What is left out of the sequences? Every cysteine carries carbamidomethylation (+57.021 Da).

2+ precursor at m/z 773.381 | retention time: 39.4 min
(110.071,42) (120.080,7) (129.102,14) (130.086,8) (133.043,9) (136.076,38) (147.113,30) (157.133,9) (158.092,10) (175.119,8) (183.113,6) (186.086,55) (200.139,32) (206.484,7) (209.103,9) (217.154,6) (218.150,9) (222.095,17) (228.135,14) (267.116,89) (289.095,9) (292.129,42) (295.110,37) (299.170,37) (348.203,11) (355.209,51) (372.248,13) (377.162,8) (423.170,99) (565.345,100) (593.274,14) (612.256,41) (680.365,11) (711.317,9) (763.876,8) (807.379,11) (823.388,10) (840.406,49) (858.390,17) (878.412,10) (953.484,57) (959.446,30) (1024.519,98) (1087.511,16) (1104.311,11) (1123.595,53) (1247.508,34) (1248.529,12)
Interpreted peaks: {"y1+ +K": 147.113, "y2+ +A": 218.150, "y3+ +H": 355.209, "y5+ +PI": 565.345, "y6+ +D": 680.365, "y7+ +C": 840.406, "y8+ +I": 953.484, "y9+ +A": 1024.519, "y10+ +V": 1123.595, "b2+ +MY": 295.110, "b3+ +Q": 423.170, "b5+ +VA": 593.274, "y1-H2O+": 129.102, "y1-NH3+": 130.086, "y2-H2O+": 200.139, "a2+": 267.116, "HA internal": 209.103, "QV internal": 228.135, "YQ internal": 292.129, "QVA internal": 299.170, "PIH internal": 348.203, "immonium H": 110.071, "immonium C(cam)": 133.043, "immonium Y": 136.076}
ID: MYQVAICDPIHAK
Confidence: 0.99
Elemental formula: C68H108N18O19S2 | Calculated mass: 1544.7480 Da | Matched intensity: 72% | Neutral mass: 1544.747 Da

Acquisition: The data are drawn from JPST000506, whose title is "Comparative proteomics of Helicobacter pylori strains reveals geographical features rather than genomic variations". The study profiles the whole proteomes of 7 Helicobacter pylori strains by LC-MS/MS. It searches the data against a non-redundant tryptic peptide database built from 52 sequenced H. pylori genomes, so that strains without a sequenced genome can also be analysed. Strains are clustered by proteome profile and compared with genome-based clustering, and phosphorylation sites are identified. Recorded for this sample: organism: Helicobacter pylori. Digestion protease: trypsin.